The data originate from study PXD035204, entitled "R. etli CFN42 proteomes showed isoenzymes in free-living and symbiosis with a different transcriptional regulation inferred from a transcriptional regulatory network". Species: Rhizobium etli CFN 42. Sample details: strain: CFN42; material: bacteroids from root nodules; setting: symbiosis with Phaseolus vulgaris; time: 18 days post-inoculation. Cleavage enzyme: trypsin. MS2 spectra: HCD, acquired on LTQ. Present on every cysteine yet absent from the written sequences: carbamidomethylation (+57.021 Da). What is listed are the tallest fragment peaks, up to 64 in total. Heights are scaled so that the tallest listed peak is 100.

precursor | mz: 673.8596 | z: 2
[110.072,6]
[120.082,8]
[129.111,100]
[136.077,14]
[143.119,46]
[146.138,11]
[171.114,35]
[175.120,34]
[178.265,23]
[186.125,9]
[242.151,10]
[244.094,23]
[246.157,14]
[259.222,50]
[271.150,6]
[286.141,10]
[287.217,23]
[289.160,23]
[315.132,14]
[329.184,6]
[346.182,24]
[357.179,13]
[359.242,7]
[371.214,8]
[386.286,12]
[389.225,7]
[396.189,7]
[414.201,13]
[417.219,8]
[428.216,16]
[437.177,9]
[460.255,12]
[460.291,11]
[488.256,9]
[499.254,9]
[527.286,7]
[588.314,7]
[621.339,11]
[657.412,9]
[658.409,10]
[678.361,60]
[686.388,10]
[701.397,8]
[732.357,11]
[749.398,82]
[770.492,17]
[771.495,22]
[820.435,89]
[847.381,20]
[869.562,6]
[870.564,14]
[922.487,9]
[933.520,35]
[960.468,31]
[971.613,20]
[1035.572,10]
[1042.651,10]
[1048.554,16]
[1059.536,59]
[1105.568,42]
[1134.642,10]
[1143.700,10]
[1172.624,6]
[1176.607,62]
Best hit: AVAGDLAAGGEFLR, 0.99
Formula: C59H95N17O19; Calculated mass: 1345.6990 Da; Precursor error: +4.2 ppm; Explained intensity: 46%; Bond coverage: 9 of 13; Protein's organism: Rhizobium etli; Precursor neutral mass: 1345.705 Da; Residues the ladder does not order: A1-V2, G10-L13
Assigned peaks: F immonium at 120.082, a2 at 143.119, b2 at 171.114, y1 at 175.120, b3 at 242.151, internal AGD at 244.094, internal GDL at 286.141, internal AGGE at 315.132, internal AGDL at 357.179, b5-H2O at 396.189, b5 at 414.201, b6 at 527.286, y5 at 621.339, y6 at 678.361, y7 at 749.398, y8 at 820.435, y9 at 933.520, y10 at 1048.554, y11 at 1105.568, y12 at 1176.607